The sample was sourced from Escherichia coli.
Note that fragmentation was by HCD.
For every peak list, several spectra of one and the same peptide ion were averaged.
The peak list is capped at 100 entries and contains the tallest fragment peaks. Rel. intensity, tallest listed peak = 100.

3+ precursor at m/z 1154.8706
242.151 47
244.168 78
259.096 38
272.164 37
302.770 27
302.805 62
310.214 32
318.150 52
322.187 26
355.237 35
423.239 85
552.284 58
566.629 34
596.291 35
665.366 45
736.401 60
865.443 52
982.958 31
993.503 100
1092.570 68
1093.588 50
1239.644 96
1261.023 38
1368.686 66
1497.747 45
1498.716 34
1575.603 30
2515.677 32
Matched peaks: 322.187 -> y2, 423.239 -> y3, 552.284 -> y4, 665.366 -> y5, 736.401 -> y6, 865.443 -> y7, 993.503 -> y8, 1092.570 -> y9, 1239.644 -> y10, 1368.686 -> y11, 242.151 -> b2, 355.237 -> b3, 596.291 -> b5-NH3, 259.096 -> int. EE, 1093.588 -> y9 M+1
Proposed peptides:
* QLLEEYEQQGGFN[Deamidated]ETQAQEFVQEALETFR (high, 90%)
Elemental formula: C152H224N38O55 | Theoretical neutral mass: 3461.5899 Da | Matched intensity: 62% | Backbone bonds with an ion: 12 of 28 | Protein: 2-oxoadipate dioxygenase/decarboxylase (ydcJ, P76097) | Taxon: Escherichia coli | Residues the ladder does not order: Q1-L2, E4-Q18, F28-R29